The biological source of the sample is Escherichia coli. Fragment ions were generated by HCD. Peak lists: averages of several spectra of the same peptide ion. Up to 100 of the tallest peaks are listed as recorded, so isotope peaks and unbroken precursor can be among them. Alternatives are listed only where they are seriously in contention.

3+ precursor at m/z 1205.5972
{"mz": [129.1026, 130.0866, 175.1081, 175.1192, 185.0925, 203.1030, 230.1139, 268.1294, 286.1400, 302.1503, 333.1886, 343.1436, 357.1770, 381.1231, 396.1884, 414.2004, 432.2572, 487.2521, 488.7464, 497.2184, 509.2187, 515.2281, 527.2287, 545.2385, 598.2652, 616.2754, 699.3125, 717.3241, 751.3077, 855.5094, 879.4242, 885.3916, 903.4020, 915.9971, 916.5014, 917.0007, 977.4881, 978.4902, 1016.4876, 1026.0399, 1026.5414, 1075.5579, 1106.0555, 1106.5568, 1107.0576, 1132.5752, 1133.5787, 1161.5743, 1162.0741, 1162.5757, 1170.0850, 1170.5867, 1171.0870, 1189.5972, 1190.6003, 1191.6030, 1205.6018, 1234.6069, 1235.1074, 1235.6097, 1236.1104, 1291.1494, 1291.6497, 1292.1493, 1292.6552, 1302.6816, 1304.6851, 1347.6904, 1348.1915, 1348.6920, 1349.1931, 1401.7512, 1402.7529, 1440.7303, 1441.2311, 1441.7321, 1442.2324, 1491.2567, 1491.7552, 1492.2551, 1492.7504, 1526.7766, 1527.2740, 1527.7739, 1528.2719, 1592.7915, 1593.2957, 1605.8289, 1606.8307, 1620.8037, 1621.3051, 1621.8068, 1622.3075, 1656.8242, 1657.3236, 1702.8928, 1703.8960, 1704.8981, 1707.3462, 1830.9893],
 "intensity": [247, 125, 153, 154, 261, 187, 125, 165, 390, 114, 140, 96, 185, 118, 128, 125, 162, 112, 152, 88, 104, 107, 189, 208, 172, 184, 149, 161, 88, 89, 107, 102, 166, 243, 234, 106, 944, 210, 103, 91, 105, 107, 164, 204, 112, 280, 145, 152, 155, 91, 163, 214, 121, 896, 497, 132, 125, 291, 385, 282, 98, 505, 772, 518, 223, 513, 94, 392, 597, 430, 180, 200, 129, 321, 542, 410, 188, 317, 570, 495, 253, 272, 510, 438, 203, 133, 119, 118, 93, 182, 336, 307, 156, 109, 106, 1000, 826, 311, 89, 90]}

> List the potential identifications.
TTTAGMATWILEQC[Carbamidomethyl]GYKPGFVIGGVPGNFEVSAR [99%]

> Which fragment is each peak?
y17 1702.8928
y12 1189.5972
y17 iso1 1703.8960
y24 2+ iso1 1291.6497
y25 2+ iso1 1348.1915
y27 2+ iso1 1491.7552
y26 2+ iso1 1441.2311
y24 2+ iso2 1292.1493
y13 1302.6816
y28 2+ iso1 1527.2740
y24 2+ 1291.1494
y12 iso1 1190.6003
y27 2+ iso2 1492.2551
y28 2+ iso2 1527.7739
y25 2+ iso2 1348.6920
y26 2+ iso2 1441.7321
y25 2+ 1347.6904
b3-H2O 286.1400
y23 2+ iso1 1235.1074
y30 2+ iso1 1621.3051
y26 2+ 1440.7303
y27 2+ 1491.2567
y17 iso2 1704.8981
y30 2+ iso2 1621.8068
y23 2+ 1234.6069
y23 2+ iso2 1235.6097
y11 1132.5752
y28 2+ 1526.7766
b2-H2O 185.0925
y27 2+ iso3 1492.7504
y18 2+ 915.9971
y18 2+ iso1 916.5014
y24 2+ iso3 1292.6552
y22 2+ iso1 1170.5867
b6-H2O 545.2385
y21 2+ iso1 1106.5568
y28 2+ iso3 1528.2719
y14 1401.7512
y26 2+ iso3 1442.2324
b2 203.1030
b4-H2O 357.1770
b7-H2O 616.2754
y30 2+ 1620.8037
y25 2+ iso3 1349.1931
b9-H2O 903.4020
y21 2+ 1106.0555
y22 2+ 1170.0850
y4 432.2572
b8-H2O 717.3241
y30 2+ iso3 1622.3075
y22-NH3 2+ iso1 1162.0741
y1 175.1192
a2 175.1081
y9 2+ 488.7464
y22-NH3 2+ 1161.5743
y11 iso1 1133.5787
y3 333.1886
y12 iso2 1191.6030
y14 iso1 1402.7529
b5-H2O 414.2004
precursor 3+ 1205.6018
TAG internal 230.1139
y22 2+ iso2 1171.0870
y16 1605.8289
C[Carbamidomethyl]GY internal 381.1231
PGF internal 302.1503
y21 2+ iso2 1107.0576
y10 1075.5579
y18 2+ iso2 917.0007
y20 2+ iso1 1026.5414
C[Carbamidomethyl]GYK internal 509.2187
b10-H2O 1016.4876
y23 2+ iso3 1236.1104
y16 iso1 1606.8307
y20 2+ 1026.0399
y22-NH3 2+ iso2 1162.5757
y18 1830.9893

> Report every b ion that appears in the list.
b2.